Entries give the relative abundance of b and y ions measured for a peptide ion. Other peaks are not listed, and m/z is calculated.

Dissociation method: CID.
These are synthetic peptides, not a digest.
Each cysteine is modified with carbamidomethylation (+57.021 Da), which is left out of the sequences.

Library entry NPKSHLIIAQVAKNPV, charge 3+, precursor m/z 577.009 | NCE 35
212.103|1 "b(2)"
214.119|1 "b(4)^2"
215.139|17 "y(2)"
229.142|1 "y(4)^2"
314.195|1 "y(6)^2"
329.182|2 "y(3)"
339.190|2 "b(6)^2"
340.198|1 "b(3)"
378.224|2 "y(7)^2"
395.732|7 "b(7)^2"
413.743|3 "y(8)^2"
427.230|1 "b(4)"
452.274|10 "b(8)^2"
457.277|6 "y(4)"
470.285|2 "y(9)^2"
487.793|15 "b(9)^2"
526.827|2 "y(10)^2"
528.314|22 "y(5)"
551.822|12 "b(10)^2"
564.289|4 "b(5)"
601.356|35 "b(11)^2"
627.382|9 "y(6)"
636.875|15 "b(12)^2"
677.373|2 "b(6)"
695.414|1 "y(13)^2"
700.922|25 "b(13)^2"
755.441|7 "y(7)"
757.944|100 "b(14)^2"
790.457|5 "b(7)"
806.470|4 "b(15)^2"
826.478|4 "y(8)"
903.541|2 "b(8)"
939.562|3 "y(9)"
974.578|2 "b(9)"
1052.646|1 "y(10)"
1102.637|1 "b(10)"
1165.730|1 "y(11)"
1272.742|1 "b(12)"
1302.789|1 "y(12)"

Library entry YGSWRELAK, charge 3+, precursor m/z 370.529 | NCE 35
147.113|4 "y(1)"
166.121|1 "y(3)^2"
218.150|3 "y(2)"
221.092|10 "b(2)"
308.124|6 "b(3)"
308.692|6 "y(5)^2"
325.656|2 "b(5)^2"
331.234|4 "y(3)"
390.177|1 "b(6)^2"
401.732|8 "y(6)^2"
473.759|100 "y(8)^2"
482.238|2 "b(8)^2"
494.203|2 "b(4)"
616.378|1 "y(5)"
650.305|1 "b(5)"
779.347|1 "b(6)"
802.457|1 "y(6)"
892.431|1 "b(7)"
946.510|1 "y(8)"
963.468|1 "b(8)"

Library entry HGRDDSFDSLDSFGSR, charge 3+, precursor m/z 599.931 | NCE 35
175.119|1 "y(1)"
176.098|1 "b(3)^2"
195.088|1 "b(2)"
233.611|3 "b(4)^2"
233.624|3 "y(4)^2"
262.151|1 "y(2)"
277.140|1 "y(5)^2"
291.125|14 "b(5)^2"
319.172|9 "y(3)"
334.641|4 "b(6)^2"
334.654|4 "y(6)^2"
351.189|1 "b(3)"
391.196|1 "y(7)^2"
408.175|11 "b(7)^2"
434.712|1 "y(8)^2"
465.689|100 "b(8)^2"
466.216|100 "b(4)"
466.241|100 "y(4)"
492.225|1 "y(9)^2"
509.205|52 "b(9)^2"
553.273|47 "y(5)"
565.747|21 "b(10)^2"
565.759|21 "y(10)^2"
581.243|8 "b(5)"
609.275|1 "y(11)^2"
623.260|56 "b(11)^2"
666.776|18 "b(12)^2"
666.789|18 "y(12)^2"
668.275|82 "b(6)"
668.300|82 "y(6)"
724.302|1 "y(13)^2"
740.310|7 "b(13)^2"
781.384|17 "y(7)"
802.353|1 "y(14)^2"
812.337|3 "b(15)^2"
815.343|7 "b(7)"
868.416|29 "y(8)"
930.370|7 "b(8)"
983.443|8 "y(9)"
1017.402|3 "b(9)"
1130.486|2 "b(10)"
1130.511|2 "y(10)"
1217.543|4 "y(11)"
1245.513|1 "b(11)"
1332.545|1 "b(12)"
1332.570|1 "y(12)"
1447.597|1 "y(13)"

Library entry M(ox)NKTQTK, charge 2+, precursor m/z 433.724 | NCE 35
147.113|17 "y(1)"
239.137|4 "y(4)^2"
246.118|2 "b(4)^2"
248.160|24 "y(2)"
262.086|19 "b(2)"
303.184|3 "y(5)^2"
310.147|2 "b(5)^2"
360.206|16 "y(6)^2"
376.219|38 "y(3)"
390.181|17 "b(3)"
477.267|100 "y(4)"
491.228|10 "b(4)"
605.362|56 "y(5)"
619.287|24 "b(5)"
719.405|13 "y(6)"
720.334|30 "b(6)"

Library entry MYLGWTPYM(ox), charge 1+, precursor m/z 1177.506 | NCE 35
329.117|1 "y(2)"
408.195|3 "b(3)"
426.169|100 "y(3)"
465.217|2 "b(4)"
527.217|56 "y(4)"
651.296|5 "b(5)"
713.296|8 "y(5)"
752.344|85 "b(6)"
770.318|16 "y(6)"
849.396|6 "b(7)"
883.402|44 "y(7)"
1012.460|28 "b(8)"
1046.465|6 "y(8)"

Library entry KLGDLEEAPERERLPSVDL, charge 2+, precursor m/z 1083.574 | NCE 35
346.197|1 "y(3)"
414.235|1 "b(4)"
433.229|1 "y(4)"
477.251|1 "b(9)^2"
527.319|1 "b(5)"
530.282|1 "y(5)"
542.809|1 "y(9)^2"
607.330|1 "y(10)^2"
643.366|1 "y(6)"
656.361|1 "b(6)"
684.344|1 "b(12)^2"
691.375|2 "y(12)^2"
755.897|2 "y(13)^2"
762.394|3 "b(13)^2"
785.404|3 "b(7)"
799.467|4 "y(7)"
818.936|2 "b(14)^2"
820.418|6 "y(14)^2"
856.441|2 "b(8)"
867.463|1 "b(15)^2"
876.960|34 "y(15)^2"
910.979|1 "b(16)^2"
928.510|2 "y(8)"
934.473|2 "y(16)^2"
953.494|3 "b(9)"
960.513|3 "b(17)^2"
962.984|2 "y(17)^2"
1018.026|100 "b(18)^2"
1019.526|5 "y(18)^2"
1082.536|1 "b(10)"
1084.611|1 "y(9)"
1213.654|1 "y(10)"
1238.638|1 "b(11)"
1310.706|1 "y(11)"
1367.680|3 "b(12)"
1381.743|3 "y(12)"
1510.786|1 "y(13)"
1523.781|1 "b(13)"
1636.865|1 "b(14)"
1639.829|1 "y(14)"
1733.918|1 "b(15)"
1752.913|1 "y(15)"
1820.950|1 "b(16)"
1924.961|1 "y(17)"

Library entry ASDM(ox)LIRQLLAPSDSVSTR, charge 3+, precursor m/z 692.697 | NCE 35
274.103|1 "b(3)"
275.153|1 "y(5)^2"
276.167|1 "y(2)"
363.199|3 "y(3)"
376.183|1 "y(7)^2"
402.208|1 "b(7)^2"
421.139|1 "b(4)"
424.709|62 "y(8)^2"
460.228|17 "y(9)^2"
462.267|3 "y(4)"
466.237|4 "b(8)^2"
516.770|2 "y(10)^2"
522.779|30 "b(9)^2"
534.223|1 "b(5)"
549.299|6 "y(5)"
573.312|1 "y(11)^2"
579.321|78 "b(10)^2"
614.840|61 "b(11)^2"
647.307|3 "b(6)"
663.366|2 "b(12)^2"
664.326|9 "y(6)"
706.882|1 "b(13)^2"
715.392|5 "y(13)^2"
751.358|7 "y(7)"
764.395|2 "b(14)^2"
771.934|2 "y(14)^2"
803.408|5 "b(7)"
807.911|2 "b(15)^2"
828.476|1 "y(15)^2"
848.411|100 "y(8)"
857.446|3 "b(16)^2"
900.962|4 "b(17)^2"
901.993|3 "y(16)^2"
919.448|45 "y(9)"
931.467|4 "b(8)"
951.485|2 "b(18)^2"
959.507|1 "y(17)^2"
1032.532|7 "y(10)"
1044.551|6 "b(9)"
1145.616|1 "y(11)"
1157.635|7 "b(10)"
1228.672|21 "b(11)"
1273.675|1 "y(12)"
1412.757|1 "b(13)"

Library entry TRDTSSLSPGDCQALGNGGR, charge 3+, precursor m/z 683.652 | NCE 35
202.106|1 "y(4)^2"
230.617|1 "y(5)^2"
232.140|1 "y(2)"
258.156|1 "b(2)"
281.135|1 "b(5)^2"
287.159|1 "y(6)^2"
289.162|6 "y(3)"
373.183|2 "b(3)"
381.193|2 "b(7)^2"
386.707|2 "y(8)^2"
403.205|10 "y(4)"
424.709|10 "b(8)^2"
460.226|52 "y(5)"
466.722|7 "y(9)^2"
473.235|2 "b(9)^2"
474.231|2 "b(4)"
524.235|1 "y(10)^2"
559.260|6 "b(11)^2"
561.263|3 "b(5)"
573.310|26 "y(6)"
601.273|100 "y(12)^2"
639.275|10 "b(12)^2"
644.347|46 "y(7)"
644.789|46 "y(13)^2"
648.295|9 "b(6)"
701.331|1 "y(14)^2"
703.304|9 "b(13)^2"
738.823|36 "b(14)^2"
744.847|3 "y(15)^2"
761.379|30 "b(7)"
772.406|7 "y(8)"
788.363|2 "y(16)^2"
795.365|52 "b(15)^2"
823.876|11 "b(16)^2"
848.411|92 "b(8)"
880.897|6 "b(17)^2"
896.400|1 "y(18)^2"
909.408|3 "b(18)^2"
932.437|5 "y(9)"
945.464|1 "b(9)"
1002.485|2 "b(10)"
1047.464|2 "y(10)"
1104.485|3 "y(11)"
1117.512|5 "b(11)"
1201.538|13 "y(12)"
1277.543|1 "b(12)"
1288.570|2 "y(13)"
1405.601|1 "b(13)"
1476.638|1 "b(14)"

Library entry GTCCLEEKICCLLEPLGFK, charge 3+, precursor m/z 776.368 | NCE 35
232.647|1 "y(4)^2"
281.173|1 "y(5)^2"
294.181|3 "y(2)"
319.107|2 "b(3)"
351.203|8 "y(3)"
402.237|3 "y(7)^2"
464.287|2 "y(4)"
479.138|2 "b(4)"
489.705|4 "b(8)^2"
538.794|12 "y(9)^2"
546.247|5 "b(9)^2"
561.340|85 "y(5)"
592.222|8 "b(5)"
618.809|20 "y(10)^2"
626.262|14 "b(10)^2"
675.351|10 "y(11)^2"
690.382|100 "y(6)"
706.277|23 "b(11)^2"
721.264|10 "b(6)"
739.399|28 "y(12)^2"
762.819|66 "b(12)^2"
803.466|93 "y(7)"
803.920|93 "y(13)^2"
819.361|74 "b(13)^2"
850.307|13 "b(7)"
883.883|78 "b(14)^2"
916.550|23 "y(8)"
932.409|5 "b(15)^2"
978.402|14 "b(8)"
988.951|20 "b(16)^2"
1076.581|36 "y(9)"
1085.014|5 "y(17)^2"
1091.486|59 "b(9)"
1135.538|1 "y(18)^2"
1236.612|15 "y(10)"
1251.517|8 "b(10)"
1349.696|1 "y(11)"
1411.547|1 "b(11)"
1524.631|1 "b(12)"
1606.833|1 "y(13)"
1863.811|1 "b(15)"

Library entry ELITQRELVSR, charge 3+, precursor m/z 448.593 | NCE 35
175.119|3 "y(1)"
181.113|1 "y(3)^2"
237.655|2 "y(4)^2"
243.134|2 "b(2)"
262.151|9 "y(2)"
302.177|1 "y(5)^2"
356.218|1 "b(3)"
361.219|42 "y(3)"
371.216|3 "b(6)^2"
380.227|42 "y(6)^2"
435.738|30 "b(7)^2"
444.257|2 "y(7)^2"
457.266|1 "b(4)"
474.303|10 "y(4)"
492.280|1 "b(8)^2"
494.780|100 "y(8)^2"
541.814|1 "b(9)^2"
551.322|24 "y(9)^2"
585.324|1 "b(5)"
585.330|1 "b(10)^2"
603.346|4 "y(5)"
741.425|1 "b(6)"
870.468|1 "b(7)"
983.552|1 "b(8)"

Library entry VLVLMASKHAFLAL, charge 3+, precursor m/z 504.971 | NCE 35
203.139|2 "y(2)"
213.160|11 "b(2)"
312.228|3 "b(3)"
316.223|1 "y(3)"
336.197|1 "y(6)^2"
400.245|1 "y(7)^2"
425.312|2 "b(4)"
443.761|1 "y(8)^2"
463.292|1 "y(4)"
479.279|1 "y(9)^2"
490.292|3 "b(9)^2"
525.810|1 "b(10)^2"
534.329|1 "y(5)"
544.800|4 "y(10)^2"
556.353|1 "b(5)"
599.344|2 "b(11)^2"
601.342|14 "y(11)^2"
627.390|2 "b(6)"
650.876|52 "y(12)^2"
655.886|13 "b(12)^2"
671.388|1 "y(6)"
691.405|100 "b(13)^2"
707.418|10 "y(13)^2"
714.422|1 "b(7)"
799.482|1 "y(7)"
842.517|1 "b(8)"
886.515|1 "y(8)"
957.552|1 "y(9)"
1050.613|1 "b(10)"
1088.592|1 "y(10)"